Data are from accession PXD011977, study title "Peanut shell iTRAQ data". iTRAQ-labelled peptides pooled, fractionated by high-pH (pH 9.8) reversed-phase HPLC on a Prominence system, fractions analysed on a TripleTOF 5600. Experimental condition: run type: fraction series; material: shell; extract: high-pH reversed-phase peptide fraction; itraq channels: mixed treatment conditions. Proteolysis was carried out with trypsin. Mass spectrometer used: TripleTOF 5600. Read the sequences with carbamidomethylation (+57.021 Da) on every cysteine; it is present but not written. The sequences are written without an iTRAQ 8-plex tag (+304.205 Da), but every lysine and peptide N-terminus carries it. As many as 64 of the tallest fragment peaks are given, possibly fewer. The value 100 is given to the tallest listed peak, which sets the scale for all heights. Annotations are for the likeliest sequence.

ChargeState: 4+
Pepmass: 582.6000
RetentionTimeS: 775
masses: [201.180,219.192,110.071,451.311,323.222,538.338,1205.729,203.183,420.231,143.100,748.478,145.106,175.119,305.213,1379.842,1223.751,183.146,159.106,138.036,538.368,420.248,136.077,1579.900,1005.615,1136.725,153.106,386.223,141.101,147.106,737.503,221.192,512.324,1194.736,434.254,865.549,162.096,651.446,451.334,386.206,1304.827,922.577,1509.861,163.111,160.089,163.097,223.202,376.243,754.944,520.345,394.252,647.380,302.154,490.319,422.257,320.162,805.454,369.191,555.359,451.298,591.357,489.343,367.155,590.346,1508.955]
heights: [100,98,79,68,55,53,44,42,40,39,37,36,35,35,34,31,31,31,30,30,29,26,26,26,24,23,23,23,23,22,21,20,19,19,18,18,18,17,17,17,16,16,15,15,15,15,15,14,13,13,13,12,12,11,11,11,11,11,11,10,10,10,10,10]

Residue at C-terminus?
The residue is lysine (K).

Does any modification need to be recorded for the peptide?
No modifications to list.

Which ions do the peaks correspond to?
whole tag = 305.213; y(1) = 451.311; b(4)^2 = 512.324; y(2)-H2O = 520.345; y(2) = 538.338; y(3) = 651.446; b(1) = 737.503; y(4) = 748.478; b(9)^2 = 754.944; b(3) = 922.577; b(4)-H2O = 1005.615; b(5) = 1136.725; b(6)-H2O = 1205.729; b(6) = 1223.751; b(7)-H2O = 1304.827; b(8) = 1379.842; b(10) = 1579.900

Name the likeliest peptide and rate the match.
#1 KQGTISVGEAPLSK, 90%